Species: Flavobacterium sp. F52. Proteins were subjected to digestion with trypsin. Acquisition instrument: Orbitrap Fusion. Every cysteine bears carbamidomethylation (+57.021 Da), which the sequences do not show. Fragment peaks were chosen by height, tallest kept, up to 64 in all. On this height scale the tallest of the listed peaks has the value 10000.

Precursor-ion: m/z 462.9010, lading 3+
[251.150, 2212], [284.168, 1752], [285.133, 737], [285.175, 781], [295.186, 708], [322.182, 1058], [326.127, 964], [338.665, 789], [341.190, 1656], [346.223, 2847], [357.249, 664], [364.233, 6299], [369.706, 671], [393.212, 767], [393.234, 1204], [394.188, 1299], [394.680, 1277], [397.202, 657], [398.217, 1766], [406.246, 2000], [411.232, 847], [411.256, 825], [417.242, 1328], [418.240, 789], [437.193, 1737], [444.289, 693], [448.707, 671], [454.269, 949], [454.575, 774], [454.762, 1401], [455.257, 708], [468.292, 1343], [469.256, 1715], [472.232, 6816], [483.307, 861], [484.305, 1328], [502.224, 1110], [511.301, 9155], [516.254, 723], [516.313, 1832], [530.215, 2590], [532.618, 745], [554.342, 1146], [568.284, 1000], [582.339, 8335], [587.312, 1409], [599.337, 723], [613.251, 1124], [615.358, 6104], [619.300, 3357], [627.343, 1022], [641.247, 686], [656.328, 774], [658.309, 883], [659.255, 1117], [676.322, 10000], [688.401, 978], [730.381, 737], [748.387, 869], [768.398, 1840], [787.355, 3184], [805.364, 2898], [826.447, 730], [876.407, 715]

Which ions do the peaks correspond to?
y2 +HK at 284.168, y4 +GM at 472.232, y5 +F at 619.300, y6 +G at 676.322, y6 2+ at 338.665, y7 +E at 805.364, y8 +A at 876.407, b2 +HI at 251.150, b3 +I at 364.233, b4 +F at 511.301, b5 +A at 582.339, b7 +EG at 768.398, y3-H2O at 397.202, y7-H2O at 787.355, b3-H2O at 346.223, a4 at 483.307, a5 at 554.342, GMH internal at 326.127

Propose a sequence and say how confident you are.
HIIFAEGFGMHK
Match probability: 99%

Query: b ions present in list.
b2, b3, b4, b5 and b7.